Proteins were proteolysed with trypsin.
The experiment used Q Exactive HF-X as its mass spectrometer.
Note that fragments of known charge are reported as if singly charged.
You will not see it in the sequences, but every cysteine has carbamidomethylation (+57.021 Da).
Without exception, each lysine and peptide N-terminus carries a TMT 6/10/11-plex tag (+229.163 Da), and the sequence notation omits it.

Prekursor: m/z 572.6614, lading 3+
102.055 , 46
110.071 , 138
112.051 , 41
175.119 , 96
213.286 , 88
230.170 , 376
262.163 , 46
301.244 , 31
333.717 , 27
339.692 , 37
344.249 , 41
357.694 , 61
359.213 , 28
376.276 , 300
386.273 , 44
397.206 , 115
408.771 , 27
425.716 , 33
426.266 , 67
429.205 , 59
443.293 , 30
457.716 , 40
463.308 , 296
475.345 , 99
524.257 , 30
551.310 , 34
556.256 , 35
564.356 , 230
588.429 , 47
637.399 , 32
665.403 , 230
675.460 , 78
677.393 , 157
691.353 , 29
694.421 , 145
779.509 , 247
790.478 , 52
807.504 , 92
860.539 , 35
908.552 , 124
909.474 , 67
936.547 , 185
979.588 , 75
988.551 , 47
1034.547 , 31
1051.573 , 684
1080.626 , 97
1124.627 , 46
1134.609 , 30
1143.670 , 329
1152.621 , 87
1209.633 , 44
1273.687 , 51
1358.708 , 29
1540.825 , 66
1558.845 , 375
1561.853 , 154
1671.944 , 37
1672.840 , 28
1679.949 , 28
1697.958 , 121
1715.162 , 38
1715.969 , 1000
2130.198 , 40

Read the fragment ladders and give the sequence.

For the precursor at m/z 572.6614 in charge state 3+, the neutral mass is 1714.962 Da.

y series (read from the C-terminus; start 19.018, water plus a proton):
y1 376.276: +357.258 = K(+229.16)
y2 463.308: +87.032 = S
y3 564.356: +101.048 = T
y4 665.403: +101.047 = T
y6 909.474: +244.071 = a gap, perhaps D + E, or M(+15.99) + P
y ion 1273.687: +364.213 = an unassigned stretch
Last y -> MH+ (whole peptide): 442.28 = a gap, perhaps G + R, or N + V, after taking off the terminal +229.16

Reading from the N-terminal end, the b series starts at a proton (1.007):
b1 386.273: +385.266 = R with the terminal +229.16
b2 443.293: +57.020 = G
b4 637.399: +194.106 = a gap consistent with P + P
b5 694.421: +57.022 = G
b6 807.504: +113.083 = L/I
b7 936.547: +129.043 = E
b8 1051.573: +115.026 = D
b9 1152.621: +101.048 = T
Last b -> MH+ - H2O (whole peptide): 545.34 = an unassigned stretch

The steps fix RG{194.106}GLEDTTSK, where a mass stands for residues that they leave open. L is written for L/I.

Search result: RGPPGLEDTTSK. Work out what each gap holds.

194.106 = PP (calculated 194.106)
The peptide's calculated mass is 1714.962 Da.

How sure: 0.99
Annotated peaks:
102.06  imm(E)
230.17  cleaved tag
262.16  b3-NH3++
376.28  y1
386.27  b1
397.21  internal PGLE
426.27  b2-NH3
443.29  b2
463.31  y2
564.36  y3
637.40  b4
665.40  y4
677.39  b5-NH3
694.42  b5
779.51  a6
790.48  b6-NH3
807.50  b6
908.55  a7
909.47  y6
936.55  b7
1034.55  b8-NH3
1051.57  b8
1124.63  a9
1134.61  b9-H2O
1152.62  b9
1273.69  y10
1715.97  parent